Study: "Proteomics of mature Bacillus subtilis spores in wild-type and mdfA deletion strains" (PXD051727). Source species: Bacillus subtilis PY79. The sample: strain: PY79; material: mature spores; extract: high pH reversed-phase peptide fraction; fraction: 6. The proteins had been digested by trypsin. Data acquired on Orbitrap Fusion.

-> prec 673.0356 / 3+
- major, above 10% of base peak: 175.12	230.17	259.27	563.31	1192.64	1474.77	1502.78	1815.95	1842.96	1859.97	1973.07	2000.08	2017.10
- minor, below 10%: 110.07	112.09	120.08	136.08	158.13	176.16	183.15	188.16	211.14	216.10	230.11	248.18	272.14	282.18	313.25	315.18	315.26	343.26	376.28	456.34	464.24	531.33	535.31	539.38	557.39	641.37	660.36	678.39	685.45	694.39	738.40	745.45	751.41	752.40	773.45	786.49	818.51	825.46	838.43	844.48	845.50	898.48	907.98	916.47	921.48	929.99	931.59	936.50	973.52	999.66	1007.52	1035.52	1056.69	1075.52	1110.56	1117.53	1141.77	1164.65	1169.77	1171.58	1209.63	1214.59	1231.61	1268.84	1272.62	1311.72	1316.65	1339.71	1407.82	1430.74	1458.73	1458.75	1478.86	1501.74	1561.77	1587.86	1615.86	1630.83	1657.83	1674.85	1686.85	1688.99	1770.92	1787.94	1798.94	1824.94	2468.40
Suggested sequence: [TMT6plex]-ILTQTPTGEFYIINR + a sodium ion in place of a proton (+21.982 Da) (site open) - very likely, 90%
Protein: Putative L,D-transpeptidase YkuD (ykuD, O34816) | Position in protein: 86-100 | Organism: Bacillus subtilis
Fragment matches: y1 175.12 | y5 678.39 | y6 825.46 | y10 1231.61 | y13 1561.77 | y14 1674.85 | b1 343.26 | b2 456.34 | b3 557.39 | b4 685.45 | b5 786.49 | b9 1192.64 | b10 1339.71 | b11 1502.78 | b12 1615.86 | y2-NH3 272.14 | y9-NH3 1117.53 | y10-NH3 1214.59 | y14-NH3 1657.83 | b3-H2O 539.38 | a1 315.26 | a9 1164.65 | a10 1311.72 | a11 1474.77 | a12 1587.86 | parent 2017.10 | imm R-NH3 112.09 | imm F 120.08 | imm Y 136.08 | intact tag 230.17